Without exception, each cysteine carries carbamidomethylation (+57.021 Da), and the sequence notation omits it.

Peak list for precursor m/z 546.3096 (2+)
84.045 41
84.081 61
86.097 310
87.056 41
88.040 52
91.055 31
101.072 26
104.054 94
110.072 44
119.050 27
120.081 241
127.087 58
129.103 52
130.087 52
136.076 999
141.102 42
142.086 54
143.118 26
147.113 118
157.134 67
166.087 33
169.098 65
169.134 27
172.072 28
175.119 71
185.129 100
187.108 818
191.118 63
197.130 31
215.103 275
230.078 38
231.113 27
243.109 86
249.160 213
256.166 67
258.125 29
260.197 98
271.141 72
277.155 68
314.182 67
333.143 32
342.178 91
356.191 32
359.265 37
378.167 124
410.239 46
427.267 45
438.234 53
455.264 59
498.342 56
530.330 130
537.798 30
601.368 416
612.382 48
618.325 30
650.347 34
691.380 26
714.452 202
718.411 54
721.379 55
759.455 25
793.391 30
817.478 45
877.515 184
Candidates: {"DVYLAGNVLK": 0.99}
Modified residues: none
Molecular formula: C50H82N12O15
Monoisotopic mass: 1090.6023 Da
Precursor mass error: +2.2 ppm
Intensity explained: 72%
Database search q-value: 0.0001
Observed mass: 1090.605 Da
Labelled peaks:
* 84.081 = immonium K-NH3
* 86.097 = immonium L/I
* 87.056 = immonium N
* 88.040 = a1
* 129.103 = y1-H2O
* 130.087 = y1-NH3
* 136.076 = immonium Y
* 147.113 = y1
* 157.134 = int. LA-CO
* 172.072 = int. GN
* 185.129 = int. LA
* 187.108 = a2
* 215.103 = b2
* 243.109 = int. AGN
* 249.160 = int. YL-CO
* 260.197 = y2
* 271.141 = int. GNV
* 277.155 = int. YL
* 342.178 = int. AGNV
* 356.191 = int. LAGN
* 359.265 = y3
* 378.167 = b3
* 530.330 = y5
* 537.798 = parent-NH3²⁺
* 601.368 = y6
* 714.452 = y7
* 877.515 = y8

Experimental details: Proteins were digested with trypsin. Fragmentation = HCD.